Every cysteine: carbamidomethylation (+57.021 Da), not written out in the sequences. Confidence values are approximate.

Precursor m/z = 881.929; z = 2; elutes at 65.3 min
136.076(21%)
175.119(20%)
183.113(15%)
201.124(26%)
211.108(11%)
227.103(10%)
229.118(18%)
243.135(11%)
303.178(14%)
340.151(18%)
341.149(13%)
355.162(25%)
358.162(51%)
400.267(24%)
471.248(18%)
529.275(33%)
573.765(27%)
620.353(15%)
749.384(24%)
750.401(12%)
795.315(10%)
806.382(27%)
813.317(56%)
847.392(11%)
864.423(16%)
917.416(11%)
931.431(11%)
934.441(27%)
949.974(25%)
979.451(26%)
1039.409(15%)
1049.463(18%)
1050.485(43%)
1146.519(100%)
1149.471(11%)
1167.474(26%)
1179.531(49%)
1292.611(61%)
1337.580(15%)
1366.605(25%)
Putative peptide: EVEILEADDEGYPKR - very high
Modified residues: none
Formula: C76H119N19O29
Cleavages seen: 10 of 14
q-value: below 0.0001
Protein: Conserved protein TB16.3 (TB16.3, O53519)
Position in protein: 37-51
Species: Mycobacterium tuberculosis
Observed mass: 1761.843 Da
Order not shown by the fragments: E1-V2, D9-E10, G11-Y12, P13-K14
Fragment matches:
136.076 Y immonium
175.119 y1
201.124 a2
211.108 b2-H2O
229.118 b2
243.135 int. EI
340.151 b3-H2O
358.162 b3
400.267 y3
471.248 b4
620.353 y5
847.392 y7-NH3
864.423 y7
979.451 y8
1050.485 y9
1179.531 y10
1292.611 y11
Apparently also in the isolation window: HPDQGDYPEQIGYPDQGGYPEQR, charge 3, m/z 882.72; its peaks: y2 303.178, y4 529.275, y7 806.382, b7 813.317, y8 934.441, b9 1039.409, y9 1049.463, y10 1146.519, b10 1167.474, b12 1337.580, y12 1366.605

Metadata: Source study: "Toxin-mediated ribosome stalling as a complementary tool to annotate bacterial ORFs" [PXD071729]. The sample was prepared from Mycobacterium tuberculosis H37Rv. The protease here was trypsin. Mass spectrometer used: Orbitrap Eclipse.